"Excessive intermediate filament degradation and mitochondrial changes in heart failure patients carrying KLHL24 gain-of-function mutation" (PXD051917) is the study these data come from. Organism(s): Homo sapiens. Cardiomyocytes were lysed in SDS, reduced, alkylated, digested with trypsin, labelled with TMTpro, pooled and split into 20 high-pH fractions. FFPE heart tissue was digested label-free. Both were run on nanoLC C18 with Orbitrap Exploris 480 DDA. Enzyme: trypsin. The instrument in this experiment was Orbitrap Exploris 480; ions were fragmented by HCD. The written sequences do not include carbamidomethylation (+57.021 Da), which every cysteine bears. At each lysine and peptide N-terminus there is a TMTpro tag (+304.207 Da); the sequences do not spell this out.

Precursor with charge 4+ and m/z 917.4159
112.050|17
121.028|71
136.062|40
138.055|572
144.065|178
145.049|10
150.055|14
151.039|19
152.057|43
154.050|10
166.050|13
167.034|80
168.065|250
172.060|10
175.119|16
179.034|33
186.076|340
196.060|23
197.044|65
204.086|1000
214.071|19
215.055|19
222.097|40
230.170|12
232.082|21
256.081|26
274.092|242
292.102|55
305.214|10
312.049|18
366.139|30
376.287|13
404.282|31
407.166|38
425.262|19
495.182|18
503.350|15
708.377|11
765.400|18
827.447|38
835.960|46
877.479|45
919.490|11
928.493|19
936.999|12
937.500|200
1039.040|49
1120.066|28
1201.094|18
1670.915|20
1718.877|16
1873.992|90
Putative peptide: VVN[Glycan:HexNAc6Hex3NeuAc1]STTGPGEHLR 90%
Modified residues: an N-glycan of composition HexNAc6Hex3NeuAc1 on N3
Calculated mass: 3665.6373 Da
Precursor error: -0.8 ppm
Intensity explained: 80%
From protein: Thrombospondin-1 (THBS1, P07996)
Protein positions: 1065-1077
Precursor neutral mass: 3665.634 Da
Peak assignments:
112.050|17 unknown
121.028|71 unknown
136.062|40 unknown
138.055|572 HexNAc fragment
144.065|178 HexNAc fragment
145.049|10 unknown
150.055|14 unknown
151.039|19 unknown
152.057|43 unknown
154.050|10 unknown
166.050|13 unknown
167.034|80 unknown
168.065|250 HexNAc-2H2O
172.060|10 unknown
175.119|16 y1
179.034|33 unknown
186.076|340 HexNAc-H2O
196.060|23 unknown
197.044|65 unknown
204.086|1000 HexNAc
214.071|19 unknown
215.055|19 unknown
222.097|40 unknown
230.170|12 unknown
232.082|21 unknown
256.081|26 unknown
274.092|242 NeuAc-H2O
292.102|55 NeuAc
305.214|10 cleaved tag
312.049|18 unknown
366.139|30 HexHexNAc
376.287|13 a1
404.282|31 b1
407.166|38 unknown
425.262|19 y3
495.182|18 unknown
503.350|15 b2
708.377|11 y6
765.400|18 y7
827.447|38 unknown
835.960|46 Y0++
877.479|45 unknown
919.490|11 unknown
928.493|19 unknown
936.999|12 unknown
937.500|200 Y1++
1039.040|49 Y2++
1120.066|28 Y3++
1201.094|18 Y4++
1670.915|20 Y0
1718.877|16 unknown
1873.992|90 Y1